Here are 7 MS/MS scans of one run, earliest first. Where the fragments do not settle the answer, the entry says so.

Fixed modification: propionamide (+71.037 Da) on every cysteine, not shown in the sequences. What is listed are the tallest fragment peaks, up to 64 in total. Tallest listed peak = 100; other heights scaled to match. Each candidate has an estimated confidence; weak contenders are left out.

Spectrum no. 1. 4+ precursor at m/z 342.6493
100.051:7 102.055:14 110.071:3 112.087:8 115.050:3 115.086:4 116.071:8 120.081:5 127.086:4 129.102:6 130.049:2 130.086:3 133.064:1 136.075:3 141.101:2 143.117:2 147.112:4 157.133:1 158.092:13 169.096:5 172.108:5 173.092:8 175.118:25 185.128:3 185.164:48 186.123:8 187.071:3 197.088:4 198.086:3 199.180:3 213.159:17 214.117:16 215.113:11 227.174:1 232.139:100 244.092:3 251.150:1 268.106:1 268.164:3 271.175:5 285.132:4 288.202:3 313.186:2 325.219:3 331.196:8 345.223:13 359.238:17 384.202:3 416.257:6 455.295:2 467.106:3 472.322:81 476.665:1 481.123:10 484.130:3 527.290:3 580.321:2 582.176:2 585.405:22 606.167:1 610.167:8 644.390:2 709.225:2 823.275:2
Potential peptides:
  VNVDEVGGEALGR + an iron(III) ion in place of three protons (+52.911 Da) (site open) (90%)
Labelled peaks: [(102.055, "E immonium"), (112.087, "R-NH3 immonium"), (158.092, "y1-NH3"), (175.118, "y1"), (186.123, "a2"), (214.117, "b2"), (215.113, "y2-NH3"), (232.139, "y2"), (244.092, "int(GGE)"), (313.186, "b3"), (345.223, "y3"), (416.257, "y4"), (481.123, "b4"), (527.290, "y5-H2O"), (610.167, "b5"), (823.275, "b8")]

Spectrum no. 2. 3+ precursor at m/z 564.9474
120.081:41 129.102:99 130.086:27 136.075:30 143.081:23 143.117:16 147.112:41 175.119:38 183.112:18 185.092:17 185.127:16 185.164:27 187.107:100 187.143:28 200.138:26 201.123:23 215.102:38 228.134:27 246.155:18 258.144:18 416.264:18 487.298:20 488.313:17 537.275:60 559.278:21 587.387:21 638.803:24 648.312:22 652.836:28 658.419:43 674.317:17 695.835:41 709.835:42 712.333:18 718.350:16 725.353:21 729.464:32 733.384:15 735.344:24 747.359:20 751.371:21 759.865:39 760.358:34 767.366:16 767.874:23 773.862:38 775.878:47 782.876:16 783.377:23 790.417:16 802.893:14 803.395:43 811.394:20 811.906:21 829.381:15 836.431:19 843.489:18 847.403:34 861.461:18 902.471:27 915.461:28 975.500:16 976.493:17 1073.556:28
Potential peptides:
  AATSRYTLNFEAAQK with a sodium ion in place of a proton (+21.982 Da) (unlocalised) (90%)
Labelled peaks: [(120.081, "F immonium"), (129.102, "y1-H2O"), (130.086, "y1-NH3"), (136.075, "Y immonium"), (143.081, "b2"), (147.112, "y1"), (258.144, "y2-NH3"), (559.278, "parent-NH3+++"), (638.803, "b11++"), (674.317, "b12++"), (709.835, "b13++"), (725.353, "y12++"), (751.371, "b7"), (767.366, "y13-NH3++"), (767.874, "y13-NH3++ M+1"), (773.862, "b14++"), (775.878, "y13++"), (802.893, "y14-NH3++"), (811.394, "y14++"), (829.381, "y7")]

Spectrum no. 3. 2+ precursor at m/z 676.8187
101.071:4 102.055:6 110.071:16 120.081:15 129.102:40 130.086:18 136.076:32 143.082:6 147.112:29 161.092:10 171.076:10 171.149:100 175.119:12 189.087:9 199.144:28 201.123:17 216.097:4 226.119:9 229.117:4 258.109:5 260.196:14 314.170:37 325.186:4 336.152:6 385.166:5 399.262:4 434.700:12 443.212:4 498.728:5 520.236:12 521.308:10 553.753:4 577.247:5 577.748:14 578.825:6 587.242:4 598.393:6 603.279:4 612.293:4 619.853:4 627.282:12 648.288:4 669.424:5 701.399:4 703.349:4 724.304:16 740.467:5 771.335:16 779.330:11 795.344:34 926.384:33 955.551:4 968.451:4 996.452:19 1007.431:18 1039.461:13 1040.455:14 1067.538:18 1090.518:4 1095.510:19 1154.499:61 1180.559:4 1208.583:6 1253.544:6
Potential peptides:
  VVDLMAHMASKE, carrying a sodium ion in place of a proton (+21.982 Da) at an undetermined site (90%)
Labelled peaks: [(110.071, "H immonium"), (171.149, "a2"), (199.144, "b2"), (201.123, "int(DL-CO)"), (229.117, "int(DL)"), (314.170, "b3"), (385.166, "y3"), (520.236, "y9++"), (577.748, "y10++"), (587.242, "y5"), (627.282, "y11++"), (724.304, "y6"), (795.344, "y7"), (926.384, "y8"), (968.451, "b9"), (1039.461, "y9"), (1154.499, "y10"), (1253.544, "y11")]

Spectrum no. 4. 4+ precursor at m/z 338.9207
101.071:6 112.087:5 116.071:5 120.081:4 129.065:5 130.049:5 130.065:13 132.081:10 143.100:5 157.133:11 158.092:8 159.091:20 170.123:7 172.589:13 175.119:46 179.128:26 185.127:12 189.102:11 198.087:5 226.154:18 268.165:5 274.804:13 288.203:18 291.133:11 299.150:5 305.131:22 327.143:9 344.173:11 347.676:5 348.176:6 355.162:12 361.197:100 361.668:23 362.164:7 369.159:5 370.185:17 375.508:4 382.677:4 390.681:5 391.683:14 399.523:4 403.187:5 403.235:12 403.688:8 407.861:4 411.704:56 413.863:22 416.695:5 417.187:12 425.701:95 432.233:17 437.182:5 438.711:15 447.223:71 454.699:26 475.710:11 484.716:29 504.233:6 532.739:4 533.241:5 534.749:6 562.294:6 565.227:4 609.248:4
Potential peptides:
  LATVGELQAAWR + a calcium ion in place of two protons (+37.947 Da) (site open) (90%)
Labelled peaks: [(101.071, "Q immonium"), (112.087, "R-NH3 immonium"), (157.133, "a2"), (158.092, "y1-NH3"), (159.091, "W immonium"), (172.589, "y2-NH3++"), (175.119, "y1"), (185.127, "b2"), (268.165, "b3-H2O"), (344.173, "y2-NH3"), (361.197, "y2"), (432.233, "y3"), (475.710, "y8-H2O++"), (484.716, "y8++"), (609.248, "b6")]

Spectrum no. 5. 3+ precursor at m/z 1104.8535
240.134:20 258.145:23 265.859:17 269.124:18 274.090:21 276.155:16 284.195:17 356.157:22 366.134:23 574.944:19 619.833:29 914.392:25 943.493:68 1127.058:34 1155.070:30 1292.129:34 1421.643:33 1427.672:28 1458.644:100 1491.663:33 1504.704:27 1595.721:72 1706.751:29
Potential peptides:
  SLGPNSCSAN[Deamidated]GPGLYLIHGPNLYCYSDVEK via the M+1 peak (35%)
  SLGPNSCSANGPGLYLIHGPNLYCYSDVEK via the M+2 peak (15%)
  SLGPN[Deamidated]SCSANGPGLYLIHGPNLYCYSDVEK via the M+1 peak (10%)
Labelled peaks under the best match: [(240.134, "b3-H2O"), (258.145, "b3"), (269.124, "int(GPN)"), (276.155, "y2"), (356.157, "int(GPNS)"), (914.392, "y7"), (1155.070, "y20++"), (1458.644, "y12"), (1595.721, "y13")]

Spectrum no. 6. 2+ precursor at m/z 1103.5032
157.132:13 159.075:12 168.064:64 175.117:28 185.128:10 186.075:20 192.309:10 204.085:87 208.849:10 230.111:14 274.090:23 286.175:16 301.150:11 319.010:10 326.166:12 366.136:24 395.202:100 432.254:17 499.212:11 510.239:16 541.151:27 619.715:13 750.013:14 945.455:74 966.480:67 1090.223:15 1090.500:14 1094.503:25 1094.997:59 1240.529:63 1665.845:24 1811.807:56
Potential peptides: unidentified

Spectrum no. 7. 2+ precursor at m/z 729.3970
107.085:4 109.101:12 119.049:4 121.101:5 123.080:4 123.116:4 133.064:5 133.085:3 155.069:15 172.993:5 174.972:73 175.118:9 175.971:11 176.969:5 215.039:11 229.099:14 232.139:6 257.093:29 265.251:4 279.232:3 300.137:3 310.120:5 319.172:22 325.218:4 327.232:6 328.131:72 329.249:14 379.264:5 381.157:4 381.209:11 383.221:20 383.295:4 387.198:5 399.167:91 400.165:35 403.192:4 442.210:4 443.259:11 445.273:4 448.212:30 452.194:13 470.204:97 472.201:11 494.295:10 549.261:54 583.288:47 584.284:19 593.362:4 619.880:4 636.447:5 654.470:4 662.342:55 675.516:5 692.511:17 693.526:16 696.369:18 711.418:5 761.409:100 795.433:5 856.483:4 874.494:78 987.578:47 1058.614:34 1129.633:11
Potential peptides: unassigned

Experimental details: Origin (species): Homo sapiens. The sample: material: brain tissue, Brodmann area 39; extract: sarkosyl-insoluble fraction; clinical group: progressive supranuclear palsy. Protease: trypsin. Instrument: Q Exactive HF (fragmentation by HCD).